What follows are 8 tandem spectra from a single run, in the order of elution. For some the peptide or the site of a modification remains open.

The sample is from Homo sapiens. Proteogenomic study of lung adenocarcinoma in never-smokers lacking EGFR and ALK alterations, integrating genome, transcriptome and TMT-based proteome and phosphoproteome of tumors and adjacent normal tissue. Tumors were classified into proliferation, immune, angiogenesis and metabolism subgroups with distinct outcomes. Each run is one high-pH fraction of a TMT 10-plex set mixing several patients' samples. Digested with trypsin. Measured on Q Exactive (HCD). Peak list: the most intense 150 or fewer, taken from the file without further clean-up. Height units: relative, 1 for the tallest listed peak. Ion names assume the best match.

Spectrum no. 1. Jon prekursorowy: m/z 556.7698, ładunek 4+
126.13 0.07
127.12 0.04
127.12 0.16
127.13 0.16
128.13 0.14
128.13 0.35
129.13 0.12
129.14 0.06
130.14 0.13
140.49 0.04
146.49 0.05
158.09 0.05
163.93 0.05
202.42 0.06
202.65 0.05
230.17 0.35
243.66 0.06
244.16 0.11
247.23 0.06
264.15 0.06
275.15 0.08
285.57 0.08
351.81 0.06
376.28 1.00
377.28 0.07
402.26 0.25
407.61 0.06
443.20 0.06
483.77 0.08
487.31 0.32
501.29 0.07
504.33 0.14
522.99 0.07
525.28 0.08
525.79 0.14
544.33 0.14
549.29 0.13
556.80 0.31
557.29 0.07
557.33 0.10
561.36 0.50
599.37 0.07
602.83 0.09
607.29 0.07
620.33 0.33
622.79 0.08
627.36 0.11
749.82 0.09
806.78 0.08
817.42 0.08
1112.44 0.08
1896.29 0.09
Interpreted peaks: -
ID: no reliable match

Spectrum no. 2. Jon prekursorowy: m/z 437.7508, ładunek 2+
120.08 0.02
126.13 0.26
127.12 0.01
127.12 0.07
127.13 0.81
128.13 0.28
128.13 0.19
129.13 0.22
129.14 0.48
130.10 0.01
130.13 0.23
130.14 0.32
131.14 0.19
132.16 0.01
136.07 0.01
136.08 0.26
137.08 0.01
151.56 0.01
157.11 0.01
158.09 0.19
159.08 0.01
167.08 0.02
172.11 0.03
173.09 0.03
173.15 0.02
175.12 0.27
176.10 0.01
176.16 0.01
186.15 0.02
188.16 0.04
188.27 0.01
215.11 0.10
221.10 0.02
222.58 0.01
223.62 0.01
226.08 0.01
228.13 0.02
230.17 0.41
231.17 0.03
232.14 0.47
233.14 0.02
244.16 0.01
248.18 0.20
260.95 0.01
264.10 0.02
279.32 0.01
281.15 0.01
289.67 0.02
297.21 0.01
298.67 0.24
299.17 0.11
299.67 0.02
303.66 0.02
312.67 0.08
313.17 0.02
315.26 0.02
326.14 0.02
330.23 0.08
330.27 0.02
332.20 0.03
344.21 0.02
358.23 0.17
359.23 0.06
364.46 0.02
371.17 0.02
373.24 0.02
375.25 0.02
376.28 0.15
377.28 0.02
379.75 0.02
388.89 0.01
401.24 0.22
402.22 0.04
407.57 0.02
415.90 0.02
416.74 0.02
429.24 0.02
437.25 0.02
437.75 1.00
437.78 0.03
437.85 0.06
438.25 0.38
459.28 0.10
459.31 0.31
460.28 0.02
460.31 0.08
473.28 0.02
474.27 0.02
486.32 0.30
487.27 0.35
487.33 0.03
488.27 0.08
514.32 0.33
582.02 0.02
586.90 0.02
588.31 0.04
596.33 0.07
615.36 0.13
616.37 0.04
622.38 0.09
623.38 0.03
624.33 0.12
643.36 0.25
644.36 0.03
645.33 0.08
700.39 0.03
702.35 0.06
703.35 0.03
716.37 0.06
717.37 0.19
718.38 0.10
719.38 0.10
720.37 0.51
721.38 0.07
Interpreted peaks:
175.12 y1
232.14 y2
474.27 y4
588.31 y6
344.21 b2
401.24 b3
514.32 b4
643.36 b5
700.39 b6
157.11 y1-H2O
158.09 y1-NH3
215.11 y2-NH3
373.24 a3
486.32 a4
615.36 a5
437.75 precursor^2
228.13 internal-GGL
230.17 intact tag
126.13 reporter
127.12 reporter
127.12 reporter
127.13 reporter
128.13 reporter
128.13 reporter
129.13 reporter
129.14 reporter
130.13 reporter
130.14 reporter
131.14 reporter
231.17 intact tag iso1
233.14 y2 iso1
438.25 precursor^2 iso1
487.33 a4 iso1
616.37 a5 iso1
644.36 b5 iso1
ID: (+229.16)-GGGLEGR
Assignment confidence: 70%
Runners-up: none close

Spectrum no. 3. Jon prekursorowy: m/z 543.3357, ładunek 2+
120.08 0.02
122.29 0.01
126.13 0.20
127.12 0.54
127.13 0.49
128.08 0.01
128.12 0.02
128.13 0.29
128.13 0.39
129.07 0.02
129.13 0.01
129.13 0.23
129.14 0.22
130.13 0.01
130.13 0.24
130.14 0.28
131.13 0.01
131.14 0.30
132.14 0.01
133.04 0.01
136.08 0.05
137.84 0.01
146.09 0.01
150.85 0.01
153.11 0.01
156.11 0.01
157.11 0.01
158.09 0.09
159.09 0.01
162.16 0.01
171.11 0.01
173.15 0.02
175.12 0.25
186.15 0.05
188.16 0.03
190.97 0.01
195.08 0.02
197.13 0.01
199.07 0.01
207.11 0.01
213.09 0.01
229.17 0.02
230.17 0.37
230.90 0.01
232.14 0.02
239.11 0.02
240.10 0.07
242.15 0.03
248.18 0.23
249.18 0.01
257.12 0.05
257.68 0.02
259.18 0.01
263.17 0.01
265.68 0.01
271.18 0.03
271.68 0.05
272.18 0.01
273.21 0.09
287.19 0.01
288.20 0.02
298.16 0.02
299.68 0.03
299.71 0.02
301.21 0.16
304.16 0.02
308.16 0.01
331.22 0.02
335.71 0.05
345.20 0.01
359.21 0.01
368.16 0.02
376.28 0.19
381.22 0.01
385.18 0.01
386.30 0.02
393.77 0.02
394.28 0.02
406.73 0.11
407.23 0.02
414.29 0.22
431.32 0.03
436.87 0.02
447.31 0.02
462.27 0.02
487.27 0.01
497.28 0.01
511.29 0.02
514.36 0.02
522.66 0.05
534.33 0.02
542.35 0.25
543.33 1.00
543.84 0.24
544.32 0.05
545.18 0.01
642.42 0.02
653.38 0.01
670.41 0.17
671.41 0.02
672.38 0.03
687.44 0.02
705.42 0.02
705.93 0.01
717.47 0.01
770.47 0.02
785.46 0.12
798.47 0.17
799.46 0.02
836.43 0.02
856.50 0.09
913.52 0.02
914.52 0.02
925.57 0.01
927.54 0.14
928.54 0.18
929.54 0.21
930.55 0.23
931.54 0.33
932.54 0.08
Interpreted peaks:
175.12 y1
288.20 y2
672.38 y5
785.46 y6
301.21 b1
414.29 b2
670.41 b4
798.47 b5
157.11 y1-H2O
158.09 y1-NH3
271.18 y2-NH3
653.38 b4-NH3
273.21 a1
386.30 a2
514.36 a3
642.42 a4
770.47 a5
534.33 precursor-H2O^2
543.33 precursor^2
385.18 internal-QQQ
230.17 intact tag
126.13 reporter
127.12 reporter
127.13 reporter
128.12 reporter
128.13 reporter
128.13 reporter
129.13 reporter
129.13 reporter
129.14 reporter
130.13 reporter
130.13 reporter
130.14 reporter
131.13 reporter
131.14 reporter
132.14 reporter iso1
543.84 precursor^2 iso1
671.41 b4 iso1
ID: (+229.16)-ALQQQLR
Assignment confidence: 40%
Runners-up: (+229.16)-ALQQQIR [10%]

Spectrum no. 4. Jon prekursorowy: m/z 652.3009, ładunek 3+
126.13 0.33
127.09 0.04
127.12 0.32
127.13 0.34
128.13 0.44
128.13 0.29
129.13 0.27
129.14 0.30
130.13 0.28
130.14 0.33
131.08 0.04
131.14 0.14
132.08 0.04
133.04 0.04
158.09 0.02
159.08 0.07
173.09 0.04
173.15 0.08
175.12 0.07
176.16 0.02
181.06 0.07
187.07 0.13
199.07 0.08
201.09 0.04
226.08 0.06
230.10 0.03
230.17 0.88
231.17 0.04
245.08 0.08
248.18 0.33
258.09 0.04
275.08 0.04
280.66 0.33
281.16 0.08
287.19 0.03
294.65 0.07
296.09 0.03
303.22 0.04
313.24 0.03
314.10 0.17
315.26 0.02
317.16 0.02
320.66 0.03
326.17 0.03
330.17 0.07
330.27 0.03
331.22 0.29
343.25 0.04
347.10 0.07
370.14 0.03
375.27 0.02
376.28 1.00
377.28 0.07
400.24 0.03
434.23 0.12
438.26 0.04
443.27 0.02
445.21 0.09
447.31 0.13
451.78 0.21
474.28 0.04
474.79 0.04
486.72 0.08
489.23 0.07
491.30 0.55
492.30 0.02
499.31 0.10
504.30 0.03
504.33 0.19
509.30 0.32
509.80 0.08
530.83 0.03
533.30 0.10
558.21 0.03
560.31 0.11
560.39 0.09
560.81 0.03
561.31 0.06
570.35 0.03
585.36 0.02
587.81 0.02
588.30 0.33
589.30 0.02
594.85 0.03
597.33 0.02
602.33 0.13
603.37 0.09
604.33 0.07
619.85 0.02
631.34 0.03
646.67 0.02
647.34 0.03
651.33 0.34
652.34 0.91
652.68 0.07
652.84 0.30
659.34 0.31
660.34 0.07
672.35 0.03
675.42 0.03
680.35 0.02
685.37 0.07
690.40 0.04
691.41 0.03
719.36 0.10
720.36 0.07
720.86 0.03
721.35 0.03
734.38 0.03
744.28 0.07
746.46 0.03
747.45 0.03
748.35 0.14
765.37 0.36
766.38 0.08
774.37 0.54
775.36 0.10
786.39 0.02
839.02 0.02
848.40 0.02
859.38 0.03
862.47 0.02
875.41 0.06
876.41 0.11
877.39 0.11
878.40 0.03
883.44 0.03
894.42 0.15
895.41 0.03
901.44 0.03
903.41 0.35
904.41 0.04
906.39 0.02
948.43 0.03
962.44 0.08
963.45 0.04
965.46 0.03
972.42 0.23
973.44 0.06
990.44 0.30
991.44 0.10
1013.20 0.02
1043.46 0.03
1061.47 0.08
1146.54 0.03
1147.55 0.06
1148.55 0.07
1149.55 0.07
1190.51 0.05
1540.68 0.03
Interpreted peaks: -
ID: none found

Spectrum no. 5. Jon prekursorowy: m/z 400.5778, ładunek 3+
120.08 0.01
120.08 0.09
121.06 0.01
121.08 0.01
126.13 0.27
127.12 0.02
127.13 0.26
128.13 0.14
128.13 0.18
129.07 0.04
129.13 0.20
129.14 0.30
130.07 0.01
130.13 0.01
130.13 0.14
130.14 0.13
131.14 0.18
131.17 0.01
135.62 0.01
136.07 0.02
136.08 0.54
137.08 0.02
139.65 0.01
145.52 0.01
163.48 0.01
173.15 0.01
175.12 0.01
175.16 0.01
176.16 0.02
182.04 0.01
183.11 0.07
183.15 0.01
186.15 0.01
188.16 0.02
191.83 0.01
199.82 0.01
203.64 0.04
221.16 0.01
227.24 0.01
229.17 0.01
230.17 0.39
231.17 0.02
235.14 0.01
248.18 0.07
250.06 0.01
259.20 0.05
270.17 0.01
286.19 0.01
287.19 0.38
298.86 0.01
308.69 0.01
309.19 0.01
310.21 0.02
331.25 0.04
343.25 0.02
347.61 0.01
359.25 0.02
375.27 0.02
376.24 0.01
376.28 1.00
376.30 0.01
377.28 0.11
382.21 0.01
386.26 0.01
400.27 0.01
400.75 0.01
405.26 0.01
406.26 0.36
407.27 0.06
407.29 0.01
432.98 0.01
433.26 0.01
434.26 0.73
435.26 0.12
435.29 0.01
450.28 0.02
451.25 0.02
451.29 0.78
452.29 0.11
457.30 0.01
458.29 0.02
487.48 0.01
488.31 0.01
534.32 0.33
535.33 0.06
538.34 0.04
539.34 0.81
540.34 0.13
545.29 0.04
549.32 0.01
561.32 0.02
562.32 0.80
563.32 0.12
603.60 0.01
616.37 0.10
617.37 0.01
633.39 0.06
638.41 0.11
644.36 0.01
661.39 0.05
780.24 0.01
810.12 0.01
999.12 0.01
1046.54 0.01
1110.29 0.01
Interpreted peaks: -
ID: unknown

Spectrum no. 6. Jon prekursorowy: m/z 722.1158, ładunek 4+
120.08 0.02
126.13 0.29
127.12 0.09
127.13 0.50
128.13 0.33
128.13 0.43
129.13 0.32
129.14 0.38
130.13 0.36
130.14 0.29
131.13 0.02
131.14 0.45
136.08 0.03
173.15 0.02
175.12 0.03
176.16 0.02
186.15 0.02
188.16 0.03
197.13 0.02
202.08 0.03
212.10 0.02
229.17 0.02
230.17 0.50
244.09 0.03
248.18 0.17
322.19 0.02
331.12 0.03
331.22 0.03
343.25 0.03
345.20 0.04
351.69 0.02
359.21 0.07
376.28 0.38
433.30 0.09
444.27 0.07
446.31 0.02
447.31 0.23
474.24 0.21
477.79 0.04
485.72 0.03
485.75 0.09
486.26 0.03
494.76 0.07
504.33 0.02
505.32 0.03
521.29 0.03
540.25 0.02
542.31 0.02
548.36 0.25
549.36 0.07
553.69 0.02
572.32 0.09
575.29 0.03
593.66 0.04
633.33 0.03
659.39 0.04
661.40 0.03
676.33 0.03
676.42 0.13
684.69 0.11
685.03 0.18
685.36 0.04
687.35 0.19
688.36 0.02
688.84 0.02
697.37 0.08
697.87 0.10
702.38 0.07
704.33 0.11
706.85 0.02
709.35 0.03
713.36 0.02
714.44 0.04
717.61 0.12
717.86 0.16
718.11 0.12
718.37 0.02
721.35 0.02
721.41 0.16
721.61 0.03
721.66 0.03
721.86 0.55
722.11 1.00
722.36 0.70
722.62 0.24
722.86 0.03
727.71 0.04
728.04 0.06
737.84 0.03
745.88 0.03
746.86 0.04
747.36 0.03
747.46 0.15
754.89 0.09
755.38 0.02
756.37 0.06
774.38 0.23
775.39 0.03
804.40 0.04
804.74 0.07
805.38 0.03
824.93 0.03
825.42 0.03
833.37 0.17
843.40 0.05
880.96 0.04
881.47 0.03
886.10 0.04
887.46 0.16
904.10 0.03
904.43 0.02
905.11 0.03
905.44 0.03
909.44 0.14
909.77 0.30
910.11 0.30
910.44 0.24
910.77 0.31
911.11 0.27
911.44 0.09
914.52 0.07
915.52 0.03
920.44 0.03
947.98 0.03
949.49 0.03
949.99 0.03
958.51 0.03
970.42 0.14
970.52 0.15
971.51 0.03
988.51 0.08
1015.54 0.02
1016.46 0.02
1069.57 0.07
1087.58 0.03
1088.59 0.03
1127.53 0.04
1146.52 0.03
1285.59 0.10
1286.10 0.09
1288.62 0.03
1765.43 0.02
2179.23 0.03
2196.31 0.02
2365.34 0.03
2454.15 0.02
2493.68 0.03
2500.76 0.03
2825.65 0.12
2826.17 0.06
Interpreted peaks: -
ID: no reliable match

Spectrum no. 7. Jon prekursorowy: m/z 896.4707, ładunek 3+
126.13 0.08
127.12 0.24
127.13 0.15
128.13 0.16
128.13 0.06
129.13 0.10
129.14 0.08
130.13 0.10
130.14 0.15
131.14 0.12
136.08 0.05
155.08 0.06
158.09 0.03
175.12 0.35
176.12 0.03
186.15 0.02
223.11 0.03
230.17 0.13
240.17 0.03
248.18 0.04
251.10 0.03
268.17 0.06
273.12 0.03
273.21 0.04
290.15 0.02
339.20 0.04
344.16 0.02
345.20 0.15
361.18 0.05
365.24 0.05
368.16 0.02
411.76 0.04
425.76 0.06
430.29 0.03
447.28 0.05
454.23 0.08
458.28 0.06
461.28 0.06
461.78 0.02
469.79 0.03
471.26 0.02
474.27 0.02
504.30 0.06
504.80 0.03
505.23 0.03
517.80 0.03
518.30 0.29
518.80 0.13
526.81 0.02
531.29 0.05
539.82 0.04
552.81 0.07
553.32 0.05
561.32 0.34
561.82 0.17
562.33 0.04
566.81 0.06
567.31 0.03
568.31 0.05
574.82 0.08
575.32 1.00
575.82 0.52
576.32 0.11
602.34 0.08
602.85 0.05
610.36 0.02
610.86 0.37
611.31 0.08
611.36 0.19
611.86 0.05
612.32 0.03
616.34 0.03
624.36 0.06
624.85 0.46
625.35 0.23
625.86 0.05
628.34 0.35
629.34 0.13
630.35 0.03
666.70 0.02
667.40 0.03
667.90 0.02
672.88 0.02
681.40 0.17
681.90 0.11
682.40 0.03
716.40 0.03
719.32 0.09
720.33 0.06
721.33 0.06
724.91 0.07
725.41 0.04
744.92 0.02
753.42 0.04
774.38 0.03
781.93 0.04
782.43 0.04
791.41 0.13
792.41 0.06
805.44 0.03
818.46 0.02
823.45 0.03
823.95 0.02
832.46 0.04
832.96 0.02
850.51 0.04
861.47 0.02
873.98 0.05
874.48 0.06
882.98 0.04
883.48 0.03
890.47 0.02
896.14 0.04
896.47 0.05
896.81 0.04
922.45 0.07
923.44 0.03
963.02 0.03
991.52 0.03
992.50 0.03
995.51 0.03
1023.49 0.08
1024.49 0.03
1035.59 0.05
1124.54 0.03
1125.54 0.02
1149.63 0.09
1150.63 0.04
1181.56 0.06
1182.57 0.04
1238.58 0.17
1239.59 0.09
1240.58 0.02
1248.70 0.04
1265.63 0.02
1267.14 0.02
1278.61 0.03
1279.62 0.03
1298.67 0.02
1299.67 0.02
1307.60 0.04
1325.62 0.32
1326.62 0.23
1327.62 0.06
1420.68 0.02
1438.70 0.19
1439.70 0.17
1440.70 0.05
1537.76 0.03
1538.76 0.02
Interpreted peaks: -
ID: no peptide assigned

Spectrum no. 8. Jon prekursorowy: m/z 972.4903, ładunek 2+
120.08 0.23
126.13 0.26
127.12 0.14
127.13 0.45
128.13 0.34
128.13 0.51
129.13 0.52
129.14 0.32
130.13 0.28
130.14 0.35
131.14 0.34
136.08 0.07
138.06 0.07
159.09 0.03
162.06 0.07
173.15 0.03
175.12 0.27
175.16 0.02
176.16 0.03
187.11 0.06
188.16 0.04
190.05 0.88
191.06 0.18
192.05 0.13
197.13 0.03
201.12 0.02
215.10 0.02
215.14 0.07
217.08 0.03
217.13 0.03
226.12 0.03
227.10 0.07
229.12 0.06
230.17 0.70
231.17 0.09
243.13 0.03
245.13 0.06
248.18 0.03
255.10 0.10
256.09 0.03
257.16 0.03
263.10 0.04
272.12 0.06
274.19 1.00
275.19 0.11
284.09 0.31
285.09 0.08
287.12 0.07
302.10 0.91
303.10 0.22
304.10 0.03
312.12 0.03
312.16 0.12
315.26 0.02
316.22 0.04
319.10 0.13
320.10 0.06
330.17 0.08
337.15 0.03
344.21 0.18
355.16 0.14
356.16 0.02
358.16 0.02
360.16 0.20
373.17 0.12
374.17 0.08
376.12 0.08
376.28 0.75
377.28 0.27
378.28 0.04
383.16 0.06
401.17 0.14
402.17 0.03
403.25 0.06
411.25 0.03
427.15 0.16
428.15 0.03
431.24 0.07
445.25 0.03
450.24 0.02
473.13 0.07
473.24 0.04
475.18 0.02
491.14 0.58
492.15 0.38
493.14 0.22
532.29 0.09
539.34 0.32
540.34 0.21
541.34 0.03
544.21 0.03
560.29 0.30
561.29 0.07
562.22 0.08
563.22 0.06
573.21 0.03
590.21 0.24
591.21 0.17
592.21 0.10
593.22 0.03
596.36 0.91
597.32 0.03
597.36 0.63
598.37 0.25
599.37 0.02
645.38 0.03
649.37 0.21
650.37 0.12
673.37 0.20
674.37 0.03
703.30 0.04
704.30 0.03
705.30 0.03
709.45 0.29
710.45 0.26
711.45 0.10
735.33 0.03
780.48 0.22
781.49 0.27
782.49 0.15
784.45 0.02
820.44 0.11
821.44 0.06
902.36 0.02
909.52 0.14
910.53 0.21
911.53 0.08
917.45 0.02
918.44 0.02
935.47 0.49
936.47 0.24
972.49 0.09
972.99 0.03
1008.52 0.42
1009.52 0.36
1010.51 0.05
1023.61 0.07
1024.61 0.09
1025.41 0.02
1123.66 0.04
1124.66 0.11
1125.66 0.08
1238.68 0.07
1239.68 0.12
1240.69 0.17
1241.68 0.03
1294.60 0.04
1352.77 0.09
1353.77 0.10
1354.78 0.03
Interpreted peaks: -
ID: unknown